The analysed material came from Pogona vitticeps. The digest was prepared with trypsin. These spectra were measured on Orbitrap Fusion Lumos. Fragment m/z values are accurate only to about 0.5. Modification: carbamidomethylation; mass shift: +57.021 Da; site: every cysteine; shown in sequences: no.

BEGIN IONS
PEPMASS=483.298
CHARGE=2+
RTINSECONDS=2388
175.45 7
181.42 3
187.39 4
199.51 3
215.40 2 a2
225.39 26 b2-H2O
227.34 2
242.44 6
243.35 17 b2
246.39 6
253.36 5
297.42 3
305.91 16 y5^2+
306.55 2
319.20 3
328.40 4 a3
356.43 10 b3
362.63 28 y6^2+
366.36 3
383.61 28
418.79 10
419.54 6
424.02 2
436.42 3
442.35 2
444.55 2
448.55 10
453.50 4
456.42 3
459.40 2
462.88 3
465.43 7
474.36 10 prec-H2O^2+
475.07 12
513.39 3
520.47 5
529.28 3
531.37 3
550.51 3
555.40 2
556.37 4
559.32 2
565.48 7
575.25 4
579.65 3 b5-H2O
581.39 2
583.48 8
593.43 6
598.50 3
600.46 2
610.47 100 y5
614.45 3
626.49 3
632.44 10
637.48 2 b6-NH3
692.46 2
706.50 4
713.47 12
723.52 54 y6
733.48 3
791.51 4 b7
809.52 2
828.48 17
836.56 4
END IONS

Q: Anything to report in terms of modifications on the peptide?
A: No, none to report.

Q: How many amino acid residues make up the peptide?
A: 8 amino acid residues.

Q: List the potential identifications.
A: ELILKGHR, probability 0.85

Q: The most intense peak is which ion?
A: m/z 610.47 = y5; the last 5 residues (LKGHR), charge 1+.

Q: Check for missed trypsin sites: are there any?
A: 1, after K5.

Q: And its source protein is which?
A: Pecanex-like protein (PCNX3, A0ABM5F4P4), residues 443 to 450.

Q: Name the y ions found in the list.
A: y5 and y6.